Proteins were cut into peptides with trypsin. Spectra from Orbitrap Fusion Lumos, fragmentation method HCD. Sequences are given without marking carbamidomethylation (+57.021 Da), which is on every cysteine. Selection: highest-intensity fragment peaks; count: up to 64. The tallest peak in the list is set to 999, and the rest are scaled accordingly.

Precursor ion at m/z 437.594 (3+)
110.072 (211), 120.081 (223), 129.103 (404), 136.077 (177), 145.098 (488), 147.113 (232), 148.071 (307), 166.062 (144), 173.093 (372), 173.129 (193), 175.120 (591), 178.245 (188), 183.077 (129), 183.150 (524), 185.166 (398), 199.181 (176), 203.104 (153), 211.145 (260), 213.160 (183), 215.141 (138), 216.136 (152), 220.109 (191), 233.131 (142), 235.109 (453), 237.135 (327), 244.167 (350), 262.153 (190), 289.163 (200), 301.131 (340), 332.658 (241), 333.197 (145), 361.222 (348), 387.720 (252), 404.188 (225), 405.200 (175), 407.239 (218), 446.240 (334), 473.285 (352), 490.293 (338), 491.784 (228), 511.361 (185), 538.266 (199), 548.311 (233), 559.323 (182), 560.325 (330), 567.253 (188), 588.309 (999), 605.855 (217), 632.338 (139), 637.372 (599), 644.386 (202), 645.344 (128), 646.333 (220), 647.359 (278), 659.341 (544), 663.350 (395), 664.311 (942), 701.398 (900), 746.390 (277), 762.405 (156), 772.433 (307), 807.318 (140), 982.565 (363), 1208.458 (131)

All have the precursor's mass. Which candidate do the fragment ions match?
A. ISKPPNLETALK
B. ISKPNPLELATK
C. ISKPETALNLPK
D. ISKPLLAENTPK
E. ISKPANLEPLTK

D. Matched b and y ions: 4 for A, 4 for B, 4 for C, 7 for D and 3 for E.

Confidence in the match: 99%
Fragment assignments:
147.113: y(1)
244.167: y(2)
588.309: y(5)
659.341: y(6)
772.433: y(7)
982.565: y(9)
491.784: y(9) 2+
129.103: y(1)-H2O
173.129: a(2)